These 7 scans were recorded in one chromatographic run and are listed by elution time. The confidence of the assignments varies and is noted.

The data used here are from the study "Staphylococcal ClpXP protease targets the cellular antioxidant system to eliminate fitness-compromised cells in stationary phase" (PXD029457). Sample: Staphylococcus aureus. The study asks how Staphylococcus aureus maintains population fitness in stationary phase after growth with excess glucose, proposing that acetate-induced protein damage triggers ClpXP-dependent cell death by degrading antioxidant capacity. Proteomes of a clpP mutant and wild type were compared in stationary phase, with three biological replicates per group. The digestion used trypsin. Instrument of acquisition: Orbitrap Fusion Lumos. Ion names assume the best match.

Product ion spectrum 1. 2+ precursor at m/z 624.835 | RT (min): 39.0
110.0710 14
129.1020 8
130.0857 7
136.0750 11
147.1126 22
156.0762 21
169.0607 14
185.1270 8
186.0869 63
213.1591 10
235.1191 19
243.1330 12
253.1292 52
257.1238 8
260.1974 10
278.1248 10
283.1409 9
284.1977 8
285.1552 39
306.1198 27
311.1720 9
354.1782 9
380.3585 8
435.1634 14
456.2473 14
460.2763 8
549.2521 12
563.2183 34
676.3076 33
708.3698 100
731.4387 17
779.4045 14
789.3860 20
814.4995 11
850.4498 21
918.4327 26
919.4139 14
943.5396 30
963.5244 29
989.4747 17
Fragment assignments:
- 563.2183: b5
- 676.3076: b6
- 943.5396: y8
- 306.1198: b3
- 918.4327: b8
- 147.1126: y1
- 789.3860: b7
- 989.4747: b9
- 169.0607: b2
- 110.0710: Imm-H
- 435.1634: b4
- 814.4995: y7
- 260.1974: y2
- 278.1248: a3
- 460.2763: y4
- 129.1020: y1-H2O
- 130.0857: y1-NH3
Suggested sequence: AN(-17.03)HEQIIEAIK - 0.70; something unlisted - 0.30

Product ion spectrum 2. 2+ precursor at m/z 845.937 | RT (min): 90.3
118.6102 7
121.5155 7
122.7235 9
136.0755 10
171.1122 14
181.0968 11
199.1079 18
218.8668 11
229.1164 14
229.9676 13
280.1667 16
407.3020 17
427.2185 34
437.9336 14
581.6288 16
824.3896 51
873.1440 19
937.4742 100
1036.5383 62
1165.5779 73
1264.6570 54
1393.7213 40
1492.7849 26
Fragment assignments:
- 937.4742: y9
- 1165.5779: y11
- 1036.5383: y10
- 1264.6570: y12
- 824.3896: y8
- 427.2185: b4
- 1492.7849: y14
- 199.1079: b2
- 280.1667: b3-H2O
- 229.1164: VE internal
- 171.1122: a2
- 181.0968: b2-H2O
Suggested sequence: PTVEVEVLTESGAFGR - 0.90
Calculated monoisotopic mass: 1689.8574 Da | Order not shown by the fragments: P1-T2, V3-E4, T9-R16

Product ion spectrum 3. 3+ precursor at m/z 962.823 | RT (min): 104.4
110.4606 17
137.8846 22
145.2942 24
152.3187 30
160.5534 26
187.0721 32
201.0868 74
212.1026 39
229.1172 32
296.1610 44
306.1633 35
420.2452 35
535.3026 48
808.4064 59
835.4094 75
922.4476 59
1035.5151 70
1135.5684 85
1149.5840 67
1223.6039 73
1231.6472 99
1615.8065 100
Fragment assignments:
- 1615.8065: y16
- 1231.6472: y12
- 1135.5684: y22 2+
- 835.4094: y8
- 201.0868: EA internal
- 1035.5151: y10
- 922.4476: y9
- 808.4064: y16 2+
- 535.3026: y5
- 212.1026: PN internal
Suggested sequence: EYPNIEIVAIEPEASPVLSGGE(+57.02)PGPHK - 0.30; EYPNIEIVAIEPEASPVLSGGEPGPH(+57.02)K - 0.05; something unlisted - 0.65
The doubt is over which residue is modified.

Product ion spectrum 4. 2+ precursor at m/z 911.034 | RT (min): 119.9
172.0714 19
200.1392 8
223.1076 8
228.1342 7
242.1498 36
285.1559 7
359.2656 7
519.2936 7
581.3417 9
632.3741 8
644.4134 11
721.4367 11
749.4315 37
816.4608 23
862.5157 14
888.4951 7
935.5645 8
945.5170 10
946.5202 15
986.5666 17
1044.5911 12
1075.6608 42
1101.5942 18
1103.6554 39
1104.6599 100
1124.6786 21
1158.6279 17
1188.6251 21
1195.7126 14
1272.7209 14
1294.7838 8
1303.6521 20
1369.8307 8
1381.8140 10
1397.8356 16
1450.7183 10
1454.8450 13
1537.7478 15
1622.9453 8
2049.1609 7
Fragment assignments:
- 242.1498: b2
- 1124.6786: y11
- 1195.7126: y12
- 1294.7838: y13
Suggested sequence: QIGDIVAPSIILAQGIGR - 0.60; something unlisted - 0.40

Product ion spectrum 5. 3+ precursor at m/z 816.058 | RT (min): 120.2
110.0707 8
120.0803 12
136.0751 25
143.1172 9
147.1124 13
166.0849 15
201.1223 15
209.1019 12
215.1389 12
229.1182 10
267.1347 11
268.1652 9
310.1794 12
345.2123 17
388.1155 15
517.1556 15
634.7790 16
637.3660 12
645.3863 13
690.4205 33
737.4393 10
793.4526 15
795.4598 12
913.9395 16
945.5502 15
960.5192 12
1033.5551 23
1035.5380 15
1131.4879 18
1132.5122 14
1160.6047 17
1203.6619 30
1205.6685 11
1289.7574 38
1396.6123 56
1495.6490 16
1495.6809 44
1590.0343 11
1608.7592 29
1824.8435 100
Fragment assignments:
- 1824.8435: b16
- 1396.6123: b12
- 1495.6809: b13
- 1608.7592: b14
- 136.0751: Imm-Y
- 1131.4879: b10
- 1160.6047: y10-H2O
- 634.7790: b11 2+
- 201.1223: DL-CO internal
- 166.0849: y1
- 1132.5122: b20-NH3 2+
- 120.0803: Imm-F
- 215.1389: IT internal
- 267.1347: y2
- 229.1182: DL internal
- 110.0707: Imm-H
Suggested sequence: TYESHGDELVHQVITDLNQTF - 0.90
Calculated monoisotopic mass: 2445.1448 Da | Order not shown by the fragments: T1-V10, T15-D16, L17-Q19

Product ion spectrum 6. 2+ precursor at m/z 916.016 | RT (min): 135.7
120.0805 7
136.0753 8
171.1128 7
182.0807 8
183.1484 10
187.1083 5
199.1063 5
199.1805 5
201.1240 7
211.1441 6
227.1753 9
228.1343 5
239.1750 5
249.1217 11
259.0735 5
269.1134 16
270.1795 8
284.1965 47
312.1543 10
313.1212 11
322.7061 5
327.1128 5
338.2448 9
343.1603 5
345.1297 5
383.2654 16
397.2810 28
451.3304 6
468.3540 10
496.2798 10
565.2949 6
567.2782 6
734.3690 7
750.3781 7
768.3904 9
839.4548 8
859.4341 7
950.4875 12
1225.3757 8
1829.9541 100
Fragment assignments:
- 284.1965: b3
- 397.2810: b4
- 269.1134: y2
- 496.2798: PDVLA internal
- 312.1543: VPD internal
- 182.0807: y1
- 136.0753: Imm-Y
- 171.1128: b2
Suggested sequence: GILLVPDVLASAGGVTVSY - 0.80; something unlisted - 0.20

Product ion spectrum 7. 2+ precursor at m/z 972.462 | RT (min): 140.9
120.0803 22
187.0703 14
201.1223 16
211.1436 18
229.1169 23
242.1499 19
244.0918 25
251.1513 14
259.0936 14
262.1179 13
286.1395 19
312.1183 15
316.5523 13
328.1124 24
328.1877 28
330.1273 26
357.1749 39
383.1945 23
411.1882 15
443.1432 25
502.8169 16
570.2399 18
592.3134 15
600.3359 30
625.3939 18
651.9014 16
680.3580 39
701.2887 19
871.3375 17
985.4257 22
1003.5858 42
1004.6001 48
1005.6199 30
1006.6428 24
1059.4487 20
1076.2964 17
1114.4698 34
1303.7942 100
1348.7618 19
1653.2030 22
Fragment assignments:
- 330.1273: b3
- 871.3375: b8
- 411.1882: b4-H2O
- 312.1183: b3-H2O
- 259.0936: b2
Suggested sequence: EEAVDPDDIEMLQDLVL - 0.55; something unlisted - 0.45